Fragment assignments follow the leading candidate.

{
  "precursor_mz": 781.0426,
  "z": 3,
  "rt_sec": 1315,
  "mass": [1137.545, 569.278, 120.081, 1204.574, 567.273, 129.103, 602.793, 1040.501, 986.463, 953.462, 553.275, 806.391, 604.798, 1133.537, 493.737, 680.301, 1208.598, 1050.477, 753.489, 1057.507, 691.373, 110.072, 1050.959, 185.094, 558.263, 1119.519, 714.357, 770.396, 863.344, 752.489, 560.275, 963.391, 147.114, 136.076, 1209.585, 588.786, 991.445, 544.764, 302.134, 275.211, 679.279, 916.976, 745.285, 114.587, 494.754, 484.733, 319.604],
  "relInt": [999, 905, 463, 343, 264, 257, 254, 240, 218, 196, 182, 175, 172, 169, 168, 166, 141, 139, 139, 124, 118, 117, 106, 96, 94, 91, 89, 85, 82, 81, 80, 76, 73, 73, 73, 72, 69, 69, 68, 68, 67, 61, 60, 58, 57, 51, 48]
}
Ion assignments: 110.072 is imm H; 120.081 is imm F; 129.103 is y1-H2O+; 147.114 is y1+; 185.094 is int PS; 275.211 is y2+; 484.733 is b8-H2O++; 493.737 is b8++; 558.263 is b9-H2O++; 560.275 is y10-H2O++; 567.273 is b9++; 569.278 is y10++; 602.793 is b10++; 604.798 is y11++; 691.373 is y6+; 770.396 is b6+; 806.391 is y7+; 953.462 is y8+; 986.463 is b8+; 1040.501 is y9+; 1050.477 is y18++; 1119.519 is y10-H2O+; 1133.537 is b9+; 1137.545 is y10+; 1204.574 is b10+; 1208.598 is y11+
Best match: LKHFEN[Deamidated]SEFAPSFDSEEAKK
Match probability: 95%
Next best: none found
PTMs: deamidation on N6 | Calculated mass: 2340.0910 Da | Bond coverage: 11 of 19 | Source protein: cytochrome-c3 hydrogenase (C3Y92_13765, A0A4P6HM32) | Protein positions: 240-259

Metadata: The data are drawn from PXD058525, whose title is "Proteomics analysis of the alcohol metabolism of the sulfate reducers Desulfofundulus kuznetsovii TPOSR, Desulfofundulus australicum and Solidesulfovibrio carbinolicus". Digestion protease: trypsin. Which instrument and fragmentation? Orbitrap Exploris 480 and HCD.